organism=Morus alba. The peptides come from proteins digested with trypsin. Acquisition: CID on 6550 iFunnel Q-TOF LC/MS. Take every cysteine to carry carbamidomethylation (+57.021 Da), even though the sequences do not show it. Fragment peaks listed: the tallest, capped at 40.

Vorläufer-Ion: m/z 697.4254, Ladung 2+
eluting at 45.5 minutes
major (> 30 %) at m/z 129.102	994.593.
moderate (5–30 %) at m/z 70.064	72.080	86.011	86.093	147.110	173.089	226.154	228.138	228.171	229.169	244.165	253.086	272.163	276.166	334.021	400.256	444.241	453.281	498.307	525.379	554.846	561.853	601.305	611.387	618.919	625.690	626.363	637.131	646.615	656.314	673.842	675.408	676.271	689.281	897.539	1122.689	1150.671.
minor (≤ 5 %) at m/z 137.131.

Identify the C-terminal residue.
K, that is, lysine.

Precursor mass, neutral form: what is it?
1392.836 Da [(m/z − 1.00728) × 2].

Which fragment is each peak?
70.06: immonium P
72.08: immonium V
86.09: immonium L/I
129.10: y1-H2O
147.11: y1
226.15: y2-H2O
244.17: y2
272.16: b3
400.26: b4
444.24: y4
453.28: internal-VKPQ
561.85: y10++
611.39: y11++
897.54: y8
994.59: y9
1122.69: y10
1150.67: b11

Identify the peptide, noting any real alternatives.
TAVKPQLLVEAPK, probability 99%

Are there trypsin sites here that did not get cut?
No.